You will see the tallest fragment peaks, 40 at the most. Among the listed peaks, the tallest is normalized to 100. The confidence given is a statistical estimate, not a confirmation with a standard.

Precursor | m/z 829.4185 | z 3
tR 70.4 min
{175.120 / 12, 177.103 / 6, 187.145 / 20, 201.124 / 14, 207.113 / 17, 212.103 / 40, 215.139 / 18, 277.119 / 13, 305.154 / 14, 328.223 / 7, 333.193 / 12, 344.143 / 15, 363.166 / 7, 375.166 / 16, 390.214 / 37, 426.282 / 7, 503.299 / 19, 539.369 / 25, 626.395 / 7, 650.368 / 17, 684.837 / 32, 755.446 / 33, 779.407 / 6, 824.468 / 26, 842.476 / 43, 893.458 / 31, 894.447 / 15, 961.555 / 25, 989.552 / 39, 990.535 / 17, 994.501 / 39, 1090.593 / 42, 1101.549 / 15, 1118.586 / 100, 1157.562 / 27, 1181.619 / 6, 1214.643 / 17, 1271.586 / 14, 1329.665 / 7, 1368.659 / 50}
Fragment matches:
  333.193 y2 +WK
  390.214 y3 +G
  503.299 y4 +L
  650.368 y5 +F
  779.407 y6 +E
  893.458 y7 +N
  994.501 y8 +T
  1157.562 y9 +Y
  1368.659 y11 +PN
  684.837 y11^2
  426.282 b4
  539.369 b5 +L
  626.395 b6 +S
  755.446 b7 +E
  842.476 b8 +S
  989.552 b9 +F
  1118.586 b10 +E
  1329.665 b12 +PN
  824.468 b8-H2O
  1101.549 b10-NH3
  961.555 a9
  1090.593 a10
  201.124 LS internal
  212.103 PN internal
  277.119 FE internal
  375.166 PNY internal
Candidate: RLGVLSESFEPNYTNEFLGWK
Est. probability: 99%
Alternatives: n/a
Monoisotopic mass: 2485.2278 Da | Precursor error: +2.4 ppm | Order taken from the database: R1-V4, P11-N12, W20-K21

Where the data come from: Taxonomy: Verticillium dahliae JR2. Conditions of this sample: strain: JR2; material: mycelium; medium: simulated xylem medium (liquid); time: 2 days. Enzyme used for proteolysis: trypsin. Spectra from Q Exactive HF, fragmentation method HCD.